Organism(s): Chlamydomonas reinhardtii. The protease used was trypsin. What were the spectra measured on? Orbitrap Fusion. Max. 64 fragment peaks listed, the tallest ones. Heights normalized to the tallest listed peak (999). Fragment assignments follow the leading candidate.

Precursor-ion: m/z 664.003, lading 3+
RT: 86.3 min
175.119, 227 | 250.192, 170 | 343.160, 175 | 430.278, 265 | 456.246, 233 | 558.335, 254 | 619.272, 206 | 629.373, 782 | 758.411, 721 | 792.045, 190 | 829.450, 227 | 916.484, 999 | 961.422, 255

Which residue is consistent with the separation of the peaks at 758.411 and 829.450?
Here the gap is 71.039, a match for alanine (A) with its residue mass of 71.037.

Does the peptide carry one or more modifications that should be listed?
Yes, it is modified: oxidation on M3.

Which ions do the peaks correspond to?
175.119 = y1, 343.160 = internal PSSA, 430.278 = y4, 456.246 = internal PSSAL, 558.335 = y5, 619.272 = b5, 629.373 = y6, 758.411 = y7, 829.450 = y8, 916.484 = y9, 961.422 = b9

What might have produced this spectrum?
DEM(+15.99)KVPSSALSAEAQAALR
Reliability: 0.99